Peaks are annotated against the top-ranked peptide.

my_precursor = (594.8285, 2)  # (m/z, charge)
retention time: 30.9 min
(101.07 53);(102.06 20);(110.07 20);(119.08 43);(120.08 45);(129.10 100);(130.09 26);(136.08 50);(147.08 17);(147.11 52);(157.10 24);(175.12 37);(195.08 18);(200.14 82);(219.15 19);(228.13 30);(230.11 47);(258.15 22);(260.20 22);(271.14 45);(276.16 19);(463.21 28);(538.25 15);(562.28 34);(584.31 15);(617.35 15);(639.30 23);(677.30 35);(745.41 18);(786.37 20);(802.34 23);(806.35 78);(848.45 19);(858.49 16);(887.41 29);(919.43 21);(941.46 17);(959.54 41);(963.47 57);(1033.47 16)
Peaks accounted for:
129.10 y1-18
101.07 Imm-Q
147.11 y1
230.11 b2
959.54 y8
130.09 y1-17
260.20 y2
102.06 Imm-E
745.41 y6
858.49 y7
617.35 y5
Match: TQTLQEVEIK
Reliability: 99%
PTMs: none
Formula: C51H89N13O19
Theoretical neutral mass: 1187.6398 Da
Precursor error: +2.3 ppm
Bonds covered: 6 of 9
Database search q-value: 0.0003
Protein match: Nuclear migration protein nudC (LOC116291333, A0A6P8HF53)
Stretches of unproven order: T1-Q2, E6-E8

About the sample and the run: The material is from Actinia fragacea. Recorded for this sample: extract: SDT buffer protein extract, trypsin digest. The protein sample was treated with trypsin for digestion. Fragmentation by HCD; spectra measured on Q Exactive HF.